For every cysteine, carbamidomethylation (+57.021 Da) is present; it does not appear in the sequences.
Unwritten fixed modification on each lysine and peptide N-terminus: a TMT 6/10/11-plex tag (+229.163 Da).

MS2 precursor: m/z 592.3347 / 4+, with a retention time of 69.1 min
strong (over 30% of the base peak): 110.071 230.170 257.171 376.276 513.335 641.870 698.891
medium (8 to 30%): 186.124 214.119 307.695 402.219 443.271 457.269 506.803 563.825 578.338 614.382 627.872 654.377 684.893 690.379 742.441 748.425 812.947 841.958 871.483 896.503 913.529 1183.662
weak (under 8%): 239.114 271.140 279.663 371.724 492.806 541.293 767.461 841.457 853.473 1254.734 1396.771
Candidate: GDRILEVNGVNVEGATHK (99%)
Mods: only the fixed ones
Elemental formula: C96[13C]8H174N28[15N]2O32
Monoisotopic mass: 2365.3120 Da
Intensity explained: 91%
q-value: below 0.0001
Source protein: Sorting nexin-27 (Snx27, Q3UHD6)
Protein positions: 96-113
Stretches of unproven order: G1-D2, I4-E6
Fragment annotation: 376.276 (y1) | 513.335 (y2) | 257.171 (y2++) | 614.382 (y3) | 307.695 (y3++) | 742.441 (y5) | 371.724 (y5++) | 871.483 (y6) | 402.219 (b2) | 279.663 (b3++) | 913.529 (b6) | 457.269 (b6++) | 506.803 (b7++) | 563.825 (b8++) | 1183.662 (b9) | 641.870 (b10++) | 1396.771 (b11) | 698.891 (b11++) | 748.425 (b12++) | 812.947 (b13++) | 841.457 (b14++) | 853.473 (y6-H2O) | 541.293 (b3-NH3) | 654.377 (b4-NH3) | 767.461 (b5-NH3) | 896.503 (b6-NH3) | 690.379 (b11-NH3++) | 186.124 (int. VN-CO) | 214.119 (int. VN) | 239.114 (int. TH) | 271.140 (int. VNG) | 110.071 (imm H) | 230.170 (intact tag) | 841.958 (b14++ isotope)

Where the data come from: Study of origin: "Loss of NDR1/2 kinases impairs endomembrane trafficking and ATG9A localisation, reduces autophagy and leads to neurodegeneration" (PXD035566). The sample comes from Mus musculus. Recorded for this sample: strain: C57BL/6J background; material: hippocampus; time: postnatal day 20; extract: total proteome (phospho-enrichment flow-through), high-pH reversed-phase fraction; tmt mix: 5 control and 5 Ndr1/2 double knockout hippocampi; fraction: high-pH fraction 4. Cleaved with trypsin. Run on Orbitrap Eclipse, fragmented with HCD.